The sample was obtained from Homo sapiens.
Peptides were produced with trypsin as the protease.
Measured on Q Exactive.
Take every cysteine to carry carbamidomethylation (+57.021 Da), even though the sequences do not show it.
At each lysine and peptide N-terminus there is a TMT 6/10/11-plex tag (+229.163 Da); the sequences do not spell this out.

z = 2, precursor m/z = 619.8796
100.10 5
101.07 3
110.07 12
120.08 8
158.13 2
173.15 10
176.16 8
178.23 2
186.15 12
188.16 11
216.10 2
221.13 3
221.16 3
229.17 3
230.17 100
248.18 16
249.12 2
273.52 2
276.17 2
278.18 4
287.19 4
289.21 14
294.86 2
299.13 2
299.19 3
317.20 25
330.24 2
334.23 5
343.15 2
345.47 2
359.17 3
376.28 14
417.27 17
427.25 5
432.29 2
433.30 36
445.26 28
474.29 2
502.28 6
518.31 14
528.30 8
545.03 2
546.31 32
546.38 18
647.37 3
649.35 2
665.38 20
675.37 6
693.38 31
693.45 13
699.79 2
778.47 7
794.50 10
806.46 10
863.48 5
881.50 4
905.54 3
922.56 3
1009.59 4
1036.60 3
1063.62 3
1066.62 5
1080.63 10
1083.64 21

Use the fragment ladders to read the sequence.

Precursor m/z = 619.8796, charge = 2+, neutral mass = 1237.745 Da.

Beginning at water plus a proton (19.018), read the y ions from the C-terminus:
y1 376.28: +357.26 = K(+229.16)
y2 433.30: +57.02 = G
y3 546.38: +113.08 = L/I
y4 693.45: +147.07 = F
y5 794.50: +101.05 = T
y6 922.56: +128.06 = Q
Last y -> MH+ (whole peptide): 316.19 = S with the terminal +229.16

Series: b; read from: N-terminus; start: a proton (1.007):
b1 317.20: +316.19 = S with the terminal +229.16
b2 445.26: +128.06 = Q
b3 546.31: +101.05 = T
b4 693.38: +147.07 = F
b5 806.46: +113.08 = L/I
b6 863.48: +57.02 = G
Final b -> MH+ less water: 357.26 = K(+229.16)

The matched peptide reads SQTFLGK and has a calculated mass of 1237.744 Da. Caveat: nothing in these steps tells L from I.

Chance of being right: 99%
Peak labels:
| m/z | ion |
|---|---|
| 101.07 | immonium Q |
| 120.08 | immonium F |
| 221.13 | int. TF-CO |
| 230.17 | cleaved tag |
| 249.12 | int. TF |
| 289.21 | a1 |
| 317.20 | b1 |
| 376.28 | y1 |
| 417.27 | a2 |
| 427.25 | b2-H2O |
| 433.30 | y2 |
| 445.26 | b2 |
| 518.31 | a3 |
| 528.30 | b3-H2O |
| 546.31 | b3 |
| 546.38 | y3 |
| 665.38 | a4 |
| 675.37 | b4-H2O |
| 693.38 | b4 |
| 693.45 | y4 |
| 778.47 | a5 |
| 794.50 | y5 |
| 806.46 | b5 |
| 863.48 | b6 |
| 922.56 | y6 |